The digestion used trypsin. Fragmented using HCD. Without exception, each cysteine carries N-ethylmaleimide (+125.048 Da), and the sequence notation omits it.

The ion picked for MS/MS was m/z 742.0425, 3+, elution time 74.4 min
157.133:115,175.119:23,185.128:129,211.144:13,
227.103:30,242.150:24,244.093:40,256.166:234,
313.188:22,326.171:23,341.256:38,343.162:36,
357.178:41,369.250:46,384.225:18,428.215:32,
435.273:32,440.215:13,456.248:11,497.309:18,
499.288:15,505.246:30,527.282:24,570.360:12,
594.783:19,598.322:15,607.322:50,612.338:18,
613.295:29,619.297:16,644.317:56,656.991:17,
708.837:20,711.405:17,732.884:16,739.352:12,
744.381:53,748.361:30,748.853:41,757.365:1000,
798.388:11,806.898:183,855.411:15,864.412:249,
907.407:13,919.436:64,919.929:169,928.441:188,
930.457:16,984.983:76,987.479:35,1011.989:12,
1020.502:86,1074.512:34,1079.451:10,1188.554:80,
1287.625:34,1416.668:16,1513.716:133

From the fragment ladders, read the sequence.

Precursor record: m/z 742.0425 | charge 3+ | neutral mass 2223.106 Da.

y ladder, starting at 19.018 for water plus a proton, read from the C-terminus:
y1 175.119: +156.101 = R
y3 435.273: +260.154 = a gap, perhaps F + L/I
y5 607.322: +172.049 = a gap, perhaps D + G
y6 744.381: +137.059 = H
y7 930.457: +186.076 = W
y8 987.479: +57.022 = G
y9 1074.512: +87.033 = S
y10 1188.554: +114.042 = N
y11 1287.625: +99.071 = V
y12 1416.668: +129.043 = E
y13 1513.716: +97.048 = P
Mass difference, last y ion to MH+: 710.40 = a gap of unknown composition

The b-ion series, read from the N-terminus, with a start of 1.007 (one proton):
b2 185.128: +184.121 = a gap, perhaps A + L/I
b3 256.166: +71.038 = A
b4 369.250: +113.084 = L/I
b5 497.309: +128.059 = Q
b6 612.338: +115.029 = D
b7 711.405: +99.067 = V

What the steps support is (184.121 Da)ALQDVPEVNSGWH(172.049 Da)(260.154 Da)R; they leave the rest open. Leu and Ile weigh the same, so both are written L.

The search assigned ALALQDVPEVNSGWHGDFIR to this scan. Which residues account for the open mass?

AL accounts for the 184.121 gap (calc. 184.121).
GD accounts for the 172.049 gap (calc. 172.048).
FI accounts for the 260.154 gap (calc. 260.152).
Calculated mass 2223.107 Da; observed 2223.106 Da.

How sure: 99%
Assignments: 157.133 a2+, 175.119 y1+, 185.128 b2+, 227.103 internal PE, 242.150 internal LQ, 244.093 internal QD, 256.166 b3+, 313.188 internal ALQ, 326.171 internal VPE, 341.256 a4+, 343.162 internal QDV, 357.178 internal LQD, 369.250 b4+, 428.215 internal ALQD, 435.273 y3+, 440.215 internal QDVP, 456.248 internal LQDV, 497.309 b5+, 594.783 y10++, 607.322 y5+, 612.338 b6+, 644.317 y11++, 656.991 y17+++, 708.837 y12++, 711.405 b7+, 744.381 y6+, 748.361 y13-H2O++, 748.853 y13-NH3++, 757.365 y13++, 798.388 y14-NH3++, 806.898 y14++, 855.411 y15-H2O++, 864.412 y15++, 919.436 y16-H2O++, 919.929 y16-NH3++, 928.441 y16++, 930.457 y7+, 984.983 y17++, 987.479 y8+, 1011.989 y18-NH3++, 1020.502 y18++, 1074.512 y9+, 1188.554 y10+, 1287.625 y11+, 1416.668 y12+, 1513.716 y13+